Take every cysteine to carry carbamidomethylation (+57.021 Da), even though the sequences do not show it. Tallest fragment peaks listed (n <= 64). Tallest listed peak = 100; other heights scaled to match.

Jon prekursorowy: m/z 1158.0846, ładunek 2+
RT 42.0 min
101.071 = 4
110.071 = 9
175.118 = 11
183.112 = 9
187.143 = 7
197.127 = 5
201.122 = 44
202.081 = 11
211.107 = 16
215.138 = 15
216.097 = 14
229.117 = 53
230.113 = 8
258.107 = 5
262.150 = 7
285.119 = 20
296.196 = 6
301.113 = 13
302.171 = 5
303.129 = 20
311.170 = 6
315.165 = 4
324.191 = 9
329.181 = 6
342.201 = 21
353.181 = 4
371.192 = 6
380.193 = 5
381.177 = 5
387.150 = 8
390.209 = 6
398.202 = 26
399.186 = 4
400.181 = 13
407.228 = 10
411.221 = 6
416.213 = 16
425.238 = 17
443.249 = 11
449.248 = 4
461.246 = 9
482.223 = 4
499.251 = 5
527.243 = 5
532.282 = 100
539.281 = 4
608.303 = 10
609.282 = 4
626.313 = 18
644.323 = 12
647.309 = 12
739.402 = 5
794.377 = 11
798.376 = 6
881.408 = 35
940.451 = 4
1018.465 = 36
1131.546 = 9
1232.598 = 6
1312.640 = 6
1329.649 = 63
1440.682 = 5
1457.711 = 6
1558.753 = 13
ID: EVITNSITQPTLHSFDAAQSR [99%]
Modified residues: none | Error: -0.3 ppm | Bonds covered: 18 of 20 | Neutral mass: 2314.155 Da
Fragment assignments: 175.118 y1, 262.150 y2, 390.209 y3, 461.246 y4, 532.282 y5, 647.309 y6, 794.377 y7, 881.408 y8, 1018.465 y9, 1131.546 y10, 1232.598 y11, 1329.649 y12, 1457.711 y13, 1558.753 y14, 229.117 b2, 342.201 b3, 443.249 b4, 644.323 b6, 1440.682 y13-NH3, 211.107 b2-H2O, 324.191 b3-H2O, 425.238 b4-H2O, 539.281 b5-H2O, 626.313 b6-H2O, 739.402 b7-H2O, 201.122 a2, 187.143 internal-IT-CO, 197.127 internal-IT-H2O, 202.081 internal-NS, 215.138 internal-IT, 216.097 internal-TN, 230.113 internal-TQ, 258.107 internal-DAA, 285.119 internal-TNS-H2O, 302.171 internal-SIT, 303.129 internal-TNS, 311.170 internal-ITN-H2O, 315.165 internal-NSI, 329.181 internal-ITN, 416.213 internal-ITNS, 449.248 internal-PTLH, 101.071 imm. Q, 110.071 imm. H

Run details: Material from Homo sapiens was analysed. Proteolysis was carried out with trypsin. Fragment ions were generated by HCD.